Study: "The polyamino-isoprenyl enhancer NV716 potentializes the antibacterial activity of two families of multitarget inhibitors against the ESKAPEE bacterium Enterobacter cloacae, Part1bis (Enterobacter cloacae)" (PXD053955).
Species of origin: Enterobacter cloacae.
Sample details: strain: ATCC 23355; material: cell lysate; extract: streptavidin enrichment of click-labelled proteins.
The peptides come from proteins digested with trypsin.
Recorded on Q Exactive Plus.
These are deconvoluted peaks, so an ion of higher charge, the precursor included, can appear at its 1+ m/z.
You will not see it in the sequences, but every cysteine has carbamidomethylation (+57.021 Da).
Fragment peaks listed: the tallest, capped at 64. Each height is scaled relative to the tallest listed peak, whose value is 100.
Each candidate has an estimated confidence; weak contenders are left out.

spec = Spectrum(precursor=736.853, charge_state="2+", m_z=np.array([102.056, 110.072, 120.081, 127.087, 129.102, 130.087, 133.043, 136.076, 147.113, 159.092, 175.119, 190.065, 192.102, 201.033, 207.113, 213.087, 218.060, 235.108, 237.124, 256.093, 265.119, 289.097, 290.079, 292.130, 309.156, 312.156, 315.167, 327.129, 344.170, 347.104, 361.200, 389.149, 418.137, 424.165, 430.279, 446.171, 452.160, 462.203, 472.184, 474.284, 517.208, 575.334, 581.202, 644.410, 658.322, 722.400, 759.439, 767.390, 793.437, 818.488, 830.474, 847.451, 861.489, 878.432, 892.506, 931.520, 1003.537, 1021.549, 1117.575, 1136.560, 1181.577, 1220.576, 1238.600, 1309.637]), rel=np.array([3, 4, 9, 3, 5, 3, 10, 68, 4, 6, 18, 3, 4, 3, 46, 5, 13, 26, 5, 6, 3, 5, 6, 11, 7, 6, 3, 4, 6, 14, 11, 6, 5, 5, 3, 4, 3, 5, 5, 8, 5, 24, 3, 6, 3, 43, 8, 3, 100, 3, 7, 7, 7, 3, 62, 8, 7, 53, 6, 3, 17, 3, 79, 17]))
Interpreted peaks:
175.12,y1 +R
361.20,y2 +W
474.28,y3 +L
575.33,y4 +T
722.40,y5 +F
793.44,y6 +A
892.51,y7 +V
1021.55,y8 +E
1181.58,y9 +C
1238.60,y10 +G
1309.64,y11 +A
235.11,b2 +YA
292.13,b3 +G
452.16,b4 +C
581.20,b5 +E
344.17,y2-NH3
1003.54,y8-H2O
207.11,a2
424.17,a4
190.07,internal-GC-CO
218.06,internal-GC
289.10,internal-AGC
290.08,internal-CE
347.10,internal-GCE
389.15,internal-CEV
418.14,internal-AGCE
446.17,internal-GCEV
102.06,imm(E)
120.08,imm(F)
133.04,imm(C(cam))
136.08,imm(Y)
159.09,imm(W)
Top candidate: YAGCEVAFTLWR, confident, 99%
Monoisotopic mass: 1471.6918 Da; Bonds covered: 11 of 11; Protein's organism: Enterobacter cloacae; Residues whose order the peaks leave open: none